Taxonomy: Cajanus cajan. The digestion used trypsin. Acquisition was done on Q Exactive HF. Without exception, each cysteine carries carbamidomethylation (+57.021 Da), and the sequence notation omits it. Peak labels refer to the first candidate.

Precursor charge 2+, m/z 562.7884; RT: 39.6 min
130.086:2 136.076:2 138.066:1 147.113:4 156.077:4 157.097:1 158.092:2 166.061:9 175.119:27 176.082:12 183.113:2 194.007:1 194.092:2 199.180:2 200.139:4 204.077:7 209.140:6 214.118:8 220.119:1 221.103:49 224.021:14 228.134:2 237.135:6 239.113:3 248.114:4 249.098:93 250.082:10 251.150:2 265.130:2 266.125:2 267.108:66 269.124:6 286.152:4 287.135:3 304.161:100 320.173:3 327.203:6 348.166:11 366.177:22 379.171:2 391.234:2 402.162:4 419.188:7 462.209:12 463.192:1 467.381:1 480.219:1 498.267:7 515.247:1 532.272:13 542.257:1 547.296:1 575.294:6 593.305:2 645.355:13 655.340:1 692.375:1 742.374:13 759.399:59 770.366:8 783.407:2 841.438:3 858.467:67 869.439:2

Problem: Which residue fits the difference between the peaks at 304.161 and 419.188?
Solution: A gap of 115.027 fits aspartate (D), residue mass 115.027.

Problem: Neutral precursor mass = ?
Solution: Multiplying (m/z − 1.00728) by 2 gives a neutral mass of 1123.562 Da.

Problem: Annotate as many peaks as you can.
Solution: y1 at 175.119, y2 at 304.161, y3 at 419.188, y4 at 532.272, y5 at 645.355, y6 at 759.399, y7 at 858.467, y8^2+ at 498.267, b2 at 267.108, b3 at 366.177, b4 at 480.219, b5 at 593.305, y1-17 at 158.092, y2-18 at 286.152, y2-17 at 287.135, y3-17 at 402.162, y4-17 at 515.247, y6-17 at 742.374, y7-17 at 841.438, b2-18 at 249.098, b3-18 at 348.166, b4-18 at 462.209, b4-17 at 463.192, b5-18 at 575.294, a2 at 239.113, int. NL-28 at 200.139, int. HV-28 at 209.140, int. VN at 214.118, int. NL at 228.134, int. HV at 237.135, int. VNL at 327.203

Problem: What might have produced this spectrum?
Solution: EHVNLIDER
Certainty: 0.99

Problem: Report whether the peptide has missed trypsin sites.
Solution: No.

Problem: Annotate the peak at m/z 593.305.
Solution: The peak at m/z 593.305 is b5: the first 5 residues (EHVNL), charge 1+.

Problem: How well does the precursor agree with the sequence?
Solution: Theoretical m/z = 562.7884, thus error = +0.1 ppm.